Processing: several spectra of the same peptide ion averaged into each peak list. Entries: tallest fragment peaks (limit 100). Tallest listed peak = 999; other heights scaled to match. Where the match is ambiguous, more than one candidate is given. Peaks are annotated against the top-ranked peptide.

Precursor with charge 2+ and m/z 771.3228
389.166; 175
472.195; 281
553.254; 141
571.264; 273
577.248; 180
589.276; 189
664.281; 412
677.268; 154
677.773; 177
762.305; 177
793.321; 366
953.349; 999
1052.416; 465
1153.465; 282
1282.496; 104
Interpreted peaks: 389.166: b4; 472.195: b5-18; 571.264: b6-18; 577.248: y5; 589.276: b6; 664.281: y6; 677.268: y12^2; 677.773: y12^2 iso1; 762.305: precursor-18^2; 793.321: y7; 953.349: y8; 1052.416: b10; 1153.465: y10; 1282.496: y11
Sequences that fit:
1) STAETVC[+57.0215]ESSDAER (confidence 0.99)
Modified residues: carbamidomethylation on C7 | Calculated monoisotopic mass: 1540.6311 Da | Cleavages seen: 8 of 13 | Residues the ladder does not order: S1-T2, T5-V6, D11-R14

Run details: Sample species: Zea mays. Fragmentation technique: CID.